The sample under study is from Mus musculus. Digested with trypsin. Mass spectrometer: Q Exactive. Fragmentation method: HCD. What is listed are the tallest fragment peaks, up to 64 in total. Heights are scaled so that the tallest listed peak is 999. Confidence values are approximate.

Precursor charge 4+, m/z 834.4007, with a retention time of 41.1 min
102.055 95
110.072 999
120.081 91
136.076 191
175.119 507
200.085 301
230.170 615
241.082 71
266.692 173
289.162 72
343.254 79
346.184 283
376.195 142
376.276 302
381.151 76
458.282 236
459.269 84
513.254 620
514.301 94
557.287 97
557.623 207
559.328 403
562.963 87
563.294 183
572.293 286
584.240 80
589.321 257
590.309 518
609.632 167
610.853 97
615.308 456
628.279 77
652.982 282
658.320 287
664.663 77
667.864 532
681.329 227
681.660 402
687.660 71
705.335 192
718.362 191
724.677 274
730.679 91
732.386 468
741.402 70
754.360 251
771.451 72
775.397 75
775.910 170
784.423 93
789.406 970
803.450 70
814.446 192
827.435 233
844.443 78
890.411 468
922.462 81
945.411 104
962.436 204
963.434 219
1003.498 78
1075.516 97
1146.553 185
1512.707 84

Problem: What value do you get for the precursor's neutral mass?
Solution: That works out to 3333.574 Da: (m/z − 1.00728) × 4.

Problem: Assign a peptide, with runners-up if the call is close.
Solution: [TMT6plex]-LTDTSK[TMT6plex]DDENHEESEALQEDMLGNR
Match probability: 99%

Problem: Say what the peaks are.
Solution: 102.06 E immonium, 110.07 H immonium, 175.12 y1+, 230.17 intact tag, 289.16 y2+, 343.25 b1+, 346.18 y3+, 381.15 internal ENH, 459.27 y4+, 559.33 b3+, 572.29 b11+++, 590.31 y5+, 615.31 b12+++, 658.32 b13+++, 667.86 b8++, 705.34 y6+, 732.39 b9++, 789.41 b10++, 922.46 b12++, 945.41 y8-NH3+, 962.44 y8+, 963.43 y8+ iso1, 1075.52 y9+, 1146.55 y10+